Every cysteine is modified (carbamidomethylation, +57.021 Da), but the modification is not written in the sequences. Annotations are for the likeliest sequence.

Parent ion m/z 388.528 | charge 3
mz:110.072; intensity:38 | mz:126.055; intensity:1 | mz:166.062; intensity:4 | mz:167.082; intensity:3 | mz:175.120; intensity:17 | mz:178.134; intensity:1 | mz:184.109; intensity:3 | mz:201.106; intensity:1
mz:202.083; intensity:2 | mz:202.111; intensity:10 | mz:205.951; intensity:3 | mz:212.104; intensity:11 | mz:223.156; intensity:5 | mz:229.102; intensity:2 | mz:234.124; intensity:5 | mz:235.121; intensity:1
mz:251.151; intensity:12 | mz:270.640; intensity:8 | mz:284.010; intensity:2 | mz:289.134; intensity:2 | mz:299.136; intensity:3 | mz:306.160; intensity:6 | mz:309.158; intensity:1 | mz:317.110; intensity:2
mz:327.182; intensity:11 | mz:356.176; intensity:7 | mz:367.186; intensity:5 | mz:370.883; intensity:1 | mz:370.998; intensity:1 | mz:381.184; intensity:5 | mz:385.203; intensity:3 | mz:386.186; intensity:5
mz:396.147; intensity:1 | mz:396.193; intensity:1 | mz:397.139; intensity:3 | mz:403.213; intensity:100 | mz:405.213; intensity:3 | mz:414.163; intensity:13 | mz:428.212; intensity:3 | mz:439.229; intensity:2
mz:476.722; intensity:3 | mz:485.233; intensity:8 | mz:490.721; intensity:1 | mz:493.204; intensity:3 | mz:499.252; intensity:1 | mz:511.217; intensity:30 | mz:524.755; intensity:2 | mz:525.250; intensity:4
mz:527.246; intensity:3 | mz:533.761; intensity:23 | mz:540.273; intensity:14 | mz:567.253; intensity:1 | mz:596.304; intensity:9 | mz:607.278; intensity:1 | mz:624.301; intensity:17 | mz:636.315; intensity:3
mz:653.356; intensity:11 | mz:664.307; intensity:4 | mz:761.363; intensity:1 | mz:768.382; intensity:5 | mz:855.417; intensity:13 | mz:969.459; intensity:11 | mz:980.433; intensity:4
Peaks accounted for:
y1	175.120
y2	306.160
y3	403.213
y3++	202.111
y4	540.273
y4++	270.640
y5	653.356
y5++	327.182
y6	768.382
y7	855.417
y7++	428.212
y8	969.459
y8++	485.233
y9++	533.761
y9+++	356.176
b3	309.158
b4	396.193
b5	511.217
b6	624.301
b7	761.363
b7++	381.184
y2-NH3	289.134
y3-H2O	385.203
y3-NH3	386.186
y8-NH3++	476.722
y9-H2O++	524.755
y9-NH3++	525.250
b5-H2O	493.204
b6-NH3	607.278
a6	596.304
PN-CO internal	184.109
PM-CO internal	201.106
NS internal	202.083
PN internal	212.104
LH-CO internal	223.156
PM internal	229.102
HP internal	235.121
LH internal	251.151
PNS internal	299.136
NSD internal	317.110
PNSD internal	414.163
PNSDL internal	527.246
PNSDLH internal	664.307
H immonium	110.072
Best candidate: PPNSDLHPMR 99%
Mods: none
Calculated mass: 1162.5553 Da
Share of listed intensity explained: 90%
Bonds covered: 9 of 9
Taxon: Homo sapiens
Order not fixed by the main ion series: none

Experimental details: Taxonomy: Homo sapiens. Method used for fragmentation: HCD.